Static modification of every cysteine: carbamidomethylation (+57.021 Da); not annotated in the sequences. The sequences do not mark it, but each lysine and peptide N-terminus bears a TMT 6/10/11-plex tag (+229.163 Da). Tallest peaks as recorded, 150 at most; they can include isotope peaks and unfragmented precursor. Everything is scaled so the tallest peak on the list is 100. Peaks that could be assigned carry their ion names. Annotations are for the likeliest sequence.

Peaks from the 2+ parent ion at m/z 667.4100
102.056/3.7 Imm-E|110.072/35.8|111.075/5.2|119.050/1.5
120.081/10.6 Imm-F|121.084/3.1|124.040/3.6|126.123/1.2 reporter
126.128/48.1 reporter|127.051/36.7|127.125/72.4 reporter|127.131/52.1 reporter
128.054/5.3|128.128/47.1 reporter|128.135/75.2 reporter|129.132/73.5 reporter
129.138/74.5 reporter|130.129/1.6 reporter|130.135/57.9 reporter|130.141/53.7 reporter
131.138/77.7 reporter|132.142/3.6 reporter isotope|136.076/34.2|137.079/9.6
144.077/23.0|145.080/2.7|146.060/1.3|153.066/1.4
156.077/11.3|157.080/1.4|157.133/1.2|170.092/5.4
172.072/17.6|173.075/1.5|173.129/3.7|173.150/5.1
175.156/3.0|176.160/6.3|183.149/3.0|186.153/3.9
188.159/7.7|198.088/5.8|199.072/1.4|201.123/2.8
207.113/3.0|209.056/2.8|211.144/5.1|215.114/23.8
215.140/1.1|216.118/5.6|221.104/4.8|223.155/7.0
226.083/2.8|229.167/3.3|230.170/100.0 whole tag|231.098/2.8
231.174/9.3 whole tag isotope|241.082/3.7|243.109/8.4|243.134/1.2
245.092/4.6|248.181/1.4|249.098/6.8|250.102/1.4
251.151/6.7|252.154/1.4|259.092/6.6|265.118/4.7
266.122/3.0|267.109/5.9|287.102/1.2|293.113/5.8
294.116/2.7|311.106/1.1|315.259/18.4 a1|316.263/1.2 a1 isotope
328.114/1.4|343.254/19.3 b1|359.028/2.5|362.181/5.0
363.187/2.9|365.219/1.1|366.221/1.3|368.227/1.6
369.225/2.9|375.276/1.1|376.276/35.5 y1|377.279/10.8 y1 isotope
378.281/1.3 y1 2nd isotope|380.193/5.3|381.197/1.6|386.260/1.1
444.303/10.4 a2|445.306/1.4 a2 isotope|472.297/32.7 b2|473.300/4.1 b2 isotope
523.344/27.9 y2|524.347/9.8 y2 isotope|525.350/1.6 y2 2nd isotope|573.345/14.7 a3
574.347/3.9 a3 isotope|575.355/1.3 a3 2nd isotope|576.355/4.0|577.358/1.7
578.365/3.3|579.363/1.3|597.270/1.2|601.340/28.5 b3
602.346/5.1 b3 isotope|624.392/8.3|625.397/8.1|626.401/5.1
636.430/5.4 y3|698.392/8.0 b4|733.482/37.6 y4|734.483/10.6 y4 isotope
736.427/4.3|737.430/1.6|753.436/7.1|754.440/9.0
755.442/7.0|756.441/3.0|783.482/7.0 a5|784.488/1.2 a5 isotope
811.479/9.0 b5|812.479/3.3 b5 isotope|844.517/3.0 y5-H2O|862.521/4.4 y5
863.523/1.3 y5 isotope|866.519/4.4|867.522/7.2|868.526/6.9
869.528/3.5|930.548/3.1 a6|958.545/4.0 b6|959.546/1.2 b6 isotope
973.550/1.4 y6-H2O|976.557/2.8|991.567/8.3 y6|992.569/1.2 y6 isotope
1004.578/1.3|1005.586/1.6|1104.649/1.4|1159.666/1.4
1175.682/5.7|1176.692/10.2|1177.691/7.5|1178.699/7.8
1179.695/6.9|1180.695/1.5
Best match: IEEPLFK 0.99
Mods: only the fixed ones
Calculated monoisotopic mass: 1332.8059 Da
Bond coverage: 6 of 6
Protein: Serine/threonine-protein phosphatase 2A 56 kDa regulatory subunit alpha isoform (Ppp2r5a, Q6PD03)
Protein positions: 348-354
Species: Mus musculus
Neutral mass: 1332.805 Da
Order taken from the database: none

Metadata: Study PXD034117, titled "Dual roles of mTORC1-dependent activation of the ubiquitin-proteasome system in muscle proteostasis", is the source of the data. Sample: Mus musculus. Recorded for this sample: material: skeletal muscle. Proteins were subjected to digestion with trypsin. Instrument for these spectra: Q Exactive HF.